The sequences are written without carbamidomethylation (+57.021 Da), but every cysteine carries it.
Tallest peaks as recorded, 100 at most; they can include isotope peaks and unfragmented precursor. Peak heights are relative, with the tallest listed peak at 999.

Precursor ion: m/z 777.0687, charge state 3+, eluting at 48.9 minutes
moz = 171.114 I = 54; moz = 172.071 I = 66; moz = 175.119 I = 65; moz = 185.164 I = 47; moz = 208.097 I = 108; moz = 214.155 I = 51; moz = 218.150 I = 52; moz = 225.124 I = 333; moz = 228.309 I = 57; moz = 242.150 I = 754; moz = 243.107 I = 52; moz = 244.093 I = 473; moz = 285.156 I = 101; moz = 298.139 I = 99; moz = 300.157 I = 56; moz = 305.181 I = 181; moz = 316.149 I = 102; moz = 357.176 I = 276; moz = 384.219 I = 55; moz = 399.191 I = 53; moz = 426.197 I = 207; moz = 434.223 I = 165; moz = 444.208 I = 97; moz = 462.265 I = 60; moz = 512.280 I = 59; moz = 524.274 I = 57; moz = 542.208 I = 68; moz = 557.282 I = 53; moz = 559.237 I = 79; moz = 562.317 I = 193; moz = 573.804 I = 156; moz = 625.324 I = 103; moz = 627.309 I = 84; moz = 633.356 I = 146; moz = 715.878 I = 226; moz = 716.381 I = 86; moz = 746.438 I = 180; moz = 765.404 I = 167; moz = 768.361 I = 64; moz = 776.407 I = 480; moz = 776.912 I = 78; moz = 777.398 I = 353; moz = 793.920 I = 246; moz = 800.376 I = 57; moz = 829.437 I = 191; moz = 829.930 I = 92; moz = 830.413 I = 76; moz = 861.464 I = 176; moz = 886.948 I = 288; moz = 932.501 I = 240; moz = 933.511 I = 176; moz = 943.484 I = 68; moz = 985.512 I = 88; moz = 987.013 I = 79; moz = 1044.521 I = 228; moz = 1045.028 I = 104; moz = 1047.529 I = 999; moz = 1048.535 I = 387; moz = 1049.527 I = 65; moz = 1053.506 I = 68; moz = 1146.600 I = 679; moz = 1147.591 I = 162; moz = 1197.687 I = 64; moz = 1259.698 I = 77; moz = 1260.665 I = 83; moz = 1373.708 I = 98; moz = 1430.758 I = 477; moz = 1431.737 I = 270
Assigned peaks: 218.150 y2; 305.181 y3; 434.223 y4; 562.317 y5; 633.356 y6; 746.438 y7; 861.464 y8; 932.501 y9; 1047.529 y10; 524.274 y10^2; 1146.600 y11; 573.804 y11^2; 1259.698 y12; 1373.708 y13; 1430.758 y14; 715.878 y14^2; 765.404 y15^2; 793.920 y16^2; 829.437 y17^2; 886.948 y18^2; 943.484 y19^2; 987.013 y20^2; 1044.521 y21^2; 242.150 b2; 357.176 b3; 444.208 b4; 557.282 b5; 800.376 b8; 225.124 b2-NH3; 426.197 b4-H2O; 214.155 a2; 172.071 int GN; 244.093 int QD; 285.156 int GNL; 298.139 int DSL-H2O; 300.157 int LDA; 316.149 int DSL; 716.381 y14^2 13C; 933.511 y9 13C; 1045.028 y21^2 13C; 1048.535 y10 13C
Assignment: LQDSLDAGVGNLVDADLAKESAK [secure, 99%]
PTMs: none
Error: +1.5 ppm
Share of listed intensity explained: 75%
Bond coverage: 20 of 22
Measured neutral mass: 2328.184 Da

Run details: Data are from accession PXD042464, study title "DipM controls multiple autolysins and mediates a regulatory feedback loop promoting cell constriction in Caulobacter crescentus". Sample from Caulobacter vibrioides. Recorded for this sample: strain: NA1000 derivative; material: cells; extract: anti-FLAG co-immunoprecipitation after formaldehyde crosslinking. Protease used: trypsin. Fragment spectra were generated by HCD and measured on Q Exactive Plus.